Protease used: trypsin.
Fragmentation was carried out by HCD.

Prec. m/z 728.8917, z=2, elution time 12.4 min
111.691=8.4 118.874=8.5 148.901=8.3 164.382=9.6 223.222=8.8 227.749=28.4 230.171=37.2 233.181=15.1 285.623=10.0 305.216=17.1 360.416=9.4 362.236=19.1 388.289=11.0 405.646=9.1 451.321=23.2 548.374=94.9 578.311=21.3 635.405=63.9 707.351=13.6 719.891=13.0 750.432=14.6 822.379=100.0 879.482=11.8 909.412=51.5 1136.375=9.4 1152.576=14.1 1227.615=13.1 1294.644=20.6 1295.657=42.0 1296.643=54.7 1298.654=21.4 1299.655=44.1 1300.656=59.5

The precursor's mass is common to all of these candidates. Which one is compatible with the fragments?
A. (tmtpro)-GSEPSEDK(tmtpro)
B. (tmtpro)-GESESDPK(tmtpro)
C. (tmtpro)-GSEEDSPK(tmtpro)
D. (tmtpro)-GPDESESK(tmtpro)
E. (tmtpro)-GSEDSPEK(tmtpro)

Answer: C
Tally of matched b and y ions: 4 for A, 8 for B, 10 for C, 2 for D and 4 for E.

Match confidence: secure, 99%
Interpreted peaks: 305.216 [tag ion] | 362.236 [b1] | 451.321 [y1] | 548.374 [y2] | 578.311 [b3] | 635.405 [y3] | 707.351 [b4] | 719.891 [precursor-18^2] | 750.432 [y4] | 822.379 [b5] | 879.482 [y5] | 909.412 [b6]